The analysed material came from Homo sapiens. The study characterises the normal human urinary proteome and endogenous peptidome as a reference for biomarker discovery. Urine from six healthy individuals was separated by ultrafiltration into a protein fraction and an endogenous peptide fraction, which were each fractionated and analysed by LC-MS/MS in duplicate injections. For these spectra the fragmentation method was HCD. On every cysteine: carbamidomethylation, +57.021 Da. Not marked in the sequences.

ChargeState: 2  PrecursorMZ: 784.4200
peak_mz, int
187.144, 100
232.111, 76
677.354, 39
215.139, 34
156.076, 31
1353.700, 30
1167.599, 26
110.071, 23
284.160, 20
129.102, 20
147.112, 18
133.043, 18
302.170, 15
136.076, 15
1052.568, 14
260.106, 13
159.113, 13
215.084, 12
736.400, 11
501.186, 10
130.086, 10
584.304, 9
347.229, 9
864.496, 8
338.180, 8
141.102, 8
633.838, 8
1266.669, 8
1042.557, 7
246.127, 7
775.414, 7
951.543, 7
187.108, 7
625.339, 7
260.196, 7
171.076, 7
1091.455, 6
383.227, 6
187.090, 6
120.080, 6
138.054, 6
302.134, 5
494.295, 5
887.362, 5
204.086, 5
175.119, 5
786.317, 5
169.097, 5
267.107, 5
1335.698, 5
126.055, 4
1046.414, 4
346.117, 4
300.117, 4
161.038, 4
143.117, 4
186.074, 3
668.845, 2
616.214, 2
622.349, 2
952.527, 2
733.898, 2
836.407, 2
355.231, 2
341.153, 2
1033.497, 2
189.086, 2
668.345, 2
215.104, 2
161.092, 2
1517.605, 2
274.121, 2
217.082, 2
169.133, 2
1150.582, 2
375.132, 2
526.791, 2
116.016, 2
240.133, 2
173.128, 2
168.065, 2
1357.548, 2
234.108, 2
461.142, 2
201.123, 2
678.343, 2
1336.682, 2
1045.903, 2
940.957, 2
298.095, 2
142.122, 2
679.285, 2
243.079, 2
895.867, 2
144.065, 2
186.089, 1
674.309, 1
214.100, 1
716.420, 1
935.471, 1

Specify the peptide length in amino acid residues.
Its length is 14 residues.

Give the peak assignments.
120.080: imm(F)
129.102: y(1)-H2O
130.086: y(1)-NH3
147.112: y(1)
159.113: internal-SV-CO
161.092: internal-TS-CO
169.097: internal-SV-H2O
171.076: internal-TS-H2O
173.128: internal-IS-CO
187.108: internal-SV
187.144: a(2)
189.086: internal-TS
201.123: internal-IS
215.104: internal-VD
215.139: b(2)
217.082: internal-DT
260.196: y(2)
284.160: b(3)-H2O
302.134: internal-SVD
302.170: b(3)
347.229: y(3)
383.227: b(4)-H2O
494.295: y(4)
526.791: y(9)^2
584.304: y(10)^2
622.349: y(5)
633.838: y(11)^2
668.345: y(12)-H2O^2
668.845: y(12)-NH3^2
677.354: y(12)^2
733.898: y(13)^2
736.400: y(6)
775.414: precursor-H2O^2
864.496: y(7)
1052.568: y(9)
1150.582: y(10)-NH3
1167.599: y(10)
1266.669: y(11)
1335.698: y(12)-H2O
1336.682: y(12)-NH3
1353.700: y(12)

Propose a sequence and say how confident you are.
TISVDTSKNQFSLK
Chance of being right: 99%

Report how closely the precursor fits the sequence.
The calculated value is m/z 784.4199, and the resulting error is +0.1 ppm.

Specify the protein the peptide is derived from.
Immunoglobulin heavy variable 4-31 (IGHV4-31, P0DP07), residues 89 to 102; number of other genes with the same peptide: 6.